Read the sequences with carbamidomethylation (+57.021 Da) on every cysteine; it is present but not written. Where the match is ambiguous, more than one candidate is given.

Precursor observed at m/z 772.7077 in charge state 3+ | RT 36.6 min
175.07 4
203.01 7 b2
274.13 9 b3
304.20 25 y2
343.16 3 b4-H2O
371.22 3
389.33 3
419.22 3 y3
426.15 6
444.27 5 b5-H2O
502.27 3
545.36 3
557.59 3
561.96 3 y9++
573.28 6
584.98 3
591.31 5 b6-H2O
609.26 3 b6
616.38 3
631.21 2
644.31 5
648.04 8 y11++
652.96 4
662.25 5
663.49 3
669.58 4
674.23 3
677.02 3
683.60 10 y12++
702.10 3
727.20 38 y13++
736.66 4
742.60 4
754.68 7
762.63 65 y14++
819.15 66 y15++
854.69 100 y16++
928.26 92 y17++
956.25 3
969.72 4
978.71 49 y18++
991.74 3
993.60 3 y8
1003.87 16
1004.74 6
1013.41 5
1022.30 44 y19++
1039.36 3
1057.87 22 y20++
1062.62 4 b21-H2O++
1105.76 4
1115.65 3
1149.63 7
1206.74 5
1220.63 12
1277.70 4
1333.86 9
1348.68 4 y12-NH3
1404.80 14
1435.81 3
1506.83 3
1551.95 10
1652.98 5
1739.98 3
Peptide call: SDASTFALASAATEYAALRDER
Match probability: 99%
Error: -0.7 ppm
Bonds covered: 14 of 21
Residues whose order the peaks leave open: S1-D2, A12-T13, Y15-R19, E21-R22

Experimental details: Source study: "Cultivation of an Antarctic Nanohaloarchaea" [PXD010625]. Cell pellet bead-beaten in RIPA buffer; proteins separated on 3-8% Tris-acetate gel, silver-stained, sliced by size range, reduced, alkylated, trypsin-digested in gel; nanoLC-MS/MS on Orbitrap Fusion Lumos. The protease used was trypsin. The peptides were measured on Orbitrap Fusion Lumos. Low-resolution MS/MS; allow 0.5 m/z on fragment masses.